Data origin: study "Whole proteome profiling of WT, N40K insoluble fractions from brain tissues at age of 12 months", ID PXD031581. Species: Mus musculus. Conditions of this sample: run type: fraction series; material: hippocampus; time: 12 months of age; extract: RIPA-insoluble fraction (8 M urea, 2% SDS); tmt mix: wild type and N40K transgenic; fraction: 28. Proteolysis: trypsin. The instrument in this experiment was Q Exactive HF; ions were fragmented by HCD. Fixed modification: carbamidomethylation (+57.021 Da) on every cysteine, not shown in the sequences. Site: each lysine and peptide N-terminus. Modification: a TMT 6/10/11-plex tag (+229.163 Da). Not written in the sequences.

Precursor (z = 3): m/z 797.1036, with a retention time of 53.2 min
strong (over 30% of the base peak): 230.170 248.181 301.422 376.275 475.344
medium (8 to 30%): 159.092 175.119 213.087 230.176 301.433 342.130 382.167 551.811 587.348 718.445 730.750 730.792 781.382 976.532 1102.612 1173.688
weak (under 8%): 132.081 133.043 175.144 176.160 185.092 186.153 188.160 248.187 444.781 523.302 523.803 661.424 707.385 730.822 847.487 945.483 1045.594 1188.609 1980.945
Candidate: AKEEEGVPDEEGWVK
Probability: 99%
Modified residues: only the fixed ones; Theoretical neutral mass: 2388.2781 Da; Explained intensity: 46%; Backbone bonds with an ion: 9 of 14
Peak assignments:
230.170  tag ion
376.275  y1
475.344  y2
551.811  b6 2+
718.445  y4
1102.612  b6
159.092  imm W
342.130  internal PDE
976.532  y6
707.385  b9 2+
1188.609  y8
1045.594  b5
523.803  b5 2+ iso1
523.302  b5 2+
847.487  y5
661.424  y3